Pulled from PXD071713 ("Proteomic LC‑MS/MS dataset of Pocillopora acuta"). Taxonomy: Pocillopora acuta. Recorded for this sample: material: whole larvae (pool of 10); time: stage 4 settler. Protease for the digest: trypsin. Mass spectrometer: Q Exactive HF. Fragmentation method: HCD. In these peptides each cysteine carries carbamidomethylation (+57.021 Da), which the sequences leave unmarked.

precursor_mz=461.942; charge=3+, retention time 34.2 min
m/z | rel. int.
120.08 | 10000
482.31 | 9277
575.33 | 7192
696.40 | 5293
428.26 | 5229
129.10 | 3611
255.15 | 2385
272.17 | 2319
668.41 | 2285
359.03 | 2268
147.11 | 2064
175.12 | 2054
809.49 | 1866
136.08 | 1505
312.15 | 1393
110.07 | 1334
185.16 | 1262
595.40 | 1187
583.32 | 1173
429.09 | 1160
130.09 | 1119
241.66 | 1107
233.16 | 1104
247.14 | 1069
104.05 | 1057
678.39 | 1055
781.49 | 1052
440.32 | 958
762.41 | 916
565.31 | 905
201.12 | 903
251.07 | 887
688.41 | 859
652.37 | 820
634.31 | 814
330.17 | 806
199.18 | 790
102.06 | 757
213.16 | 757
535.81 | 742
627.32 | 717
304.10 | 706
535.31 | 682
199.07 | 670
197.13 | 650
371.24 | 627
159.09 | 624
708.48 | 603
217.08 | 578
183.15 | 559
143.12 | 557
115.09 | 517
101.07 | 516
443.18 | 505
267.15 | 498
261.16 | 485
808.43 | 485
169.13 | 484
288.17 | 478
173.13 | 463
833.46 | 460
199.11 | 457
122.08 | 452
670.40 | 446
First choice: EVRPTLIFGVPR
Assignment confidence: 0.99
Runners-up: none
Chemical formula: C64H106N18O16; Matched intensity: 50%; Bonds covered: 7 of 11; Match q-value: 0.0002; Observed mass: 1382.804 Da; Order taken from the database: E1-T5
Annotation: 102.06 = a1, 120.08 = imm(F), 169.13 = int VP-CO, 175.12 = y1, 197.13 = int VP, 199.11 = int PT, 201.12 = a2, 255.15 = y2-NH3, 272.17 = y2, 288.17 = y5 2+, 371.24 = y3, 428.26 = y4, 565.31 = b5-H2O, 575.33 = y5, 583.32 = b5, 668.41 = a6, 678.39 = b6-H2O, 688.41 = y6, 696.40 = b6, 781.49 = a7, 809.49 = b7